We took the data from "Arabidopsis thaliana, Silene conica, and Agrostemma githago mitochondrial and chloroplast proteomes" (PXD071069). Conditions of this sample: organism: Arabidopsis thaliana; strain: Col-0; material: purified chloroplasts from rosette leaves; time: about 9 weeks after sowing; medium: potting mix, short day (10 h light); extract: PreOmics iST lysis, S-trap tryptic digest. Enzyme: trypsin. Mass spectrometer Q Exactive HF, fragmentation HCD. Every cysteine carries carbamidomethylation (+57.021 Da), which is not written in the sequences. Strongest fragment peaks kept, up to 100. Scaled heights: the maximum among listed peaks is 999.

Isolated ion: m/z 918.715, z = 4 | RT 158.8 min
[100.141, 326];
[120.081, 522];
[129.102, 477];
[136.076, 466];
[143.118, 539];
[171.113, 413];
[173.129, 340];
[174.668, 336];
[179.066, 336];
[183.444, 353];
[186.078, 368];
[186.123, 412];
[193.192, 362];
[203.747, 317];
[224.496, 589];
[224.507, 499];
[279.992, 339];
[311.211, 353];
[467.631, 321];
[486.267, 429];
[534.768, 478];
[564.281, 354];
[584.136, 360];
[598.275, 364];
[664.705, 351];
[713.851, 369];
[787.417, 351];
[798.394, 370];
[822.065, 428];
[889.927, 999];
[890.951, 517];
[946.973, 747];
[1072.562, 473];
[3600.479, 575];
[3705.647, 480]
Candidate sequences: {"AVMLADM[Oxidation]AHISGLVAANVIPSPFDYADVVTTTTHK": "toss-up, 40%", "AVM[Oxidation]LADMAHISGLVAANVIPSPFDYADVVTTTTHK": "long shot, 20%"}
These differ only in where the modification sits.
Neutral mass: 3670.831 Da
Matched peaks, assuming the first:
- immonium F, 120.08
- y1-H2O, 129.10
- immonium Y, 136.08
- a2, 143.12
- b2, 171.11
- b5, 486.27
- b12-H2O 2+, 598.28
- y7, 787.42
- y16 2+, 889.93
- b18 2+, 890.95
- y10, 1072.56